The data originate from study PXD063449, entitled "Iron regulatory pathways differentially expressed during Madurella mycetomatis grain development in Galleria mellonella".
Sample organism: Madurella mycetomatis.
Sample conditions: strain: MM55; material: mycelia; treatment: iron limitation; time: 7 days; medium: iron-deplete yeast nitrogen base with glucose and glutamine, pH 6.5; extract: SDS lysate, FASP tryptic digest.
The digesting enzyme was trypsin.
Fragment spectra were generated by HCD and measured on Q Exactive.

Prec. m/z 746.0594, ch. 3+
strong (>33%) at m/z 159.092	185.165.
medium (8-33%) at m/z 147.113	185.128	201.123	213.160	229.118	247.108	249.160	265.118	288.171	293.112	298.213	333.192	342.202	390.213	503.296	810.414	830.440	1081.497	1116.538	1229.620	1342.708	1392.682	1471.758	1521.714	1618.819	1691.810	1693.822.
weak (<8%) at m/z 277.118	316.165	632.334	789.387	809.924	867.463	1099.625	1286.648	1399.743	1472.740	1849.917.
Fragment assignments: {"y1": 147.113, "y2": 333.192, "y3": 390.213, "y4": 503.296, "y5": 632.334, "y7": 830.440, "y9": 1099.625, "y11": 1342.708, "y12": 1471.758, "y13": 1618.819, "b2": 213.160, "b3": 342.202, "y2-17": 316.165, "a2": 185.165, "int(VE-28)": 201.123, "int(VE)": 229.118, "int(EY-28)": 265.118, "int(FE)": 277.118, "int(EY)": 293.112, "imm(W)": 159.092}
Best hit: LVEYLFENERLPTELGWK, very strong
Mods: none
Formula: C105H158N24O30
Calculated monoisotopic mass: 2235.1576 Da
Error: -0.5 ppm
Share of listed intensity explained: 70%
Bond coverage: 12 of 17
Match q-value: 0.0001
Protein match: Putative sterigmatocystin biosynthesis peroxidase stcC (MMYC01_207222, A0A175VYS0)
Measured neutral mass: 2235.156 Da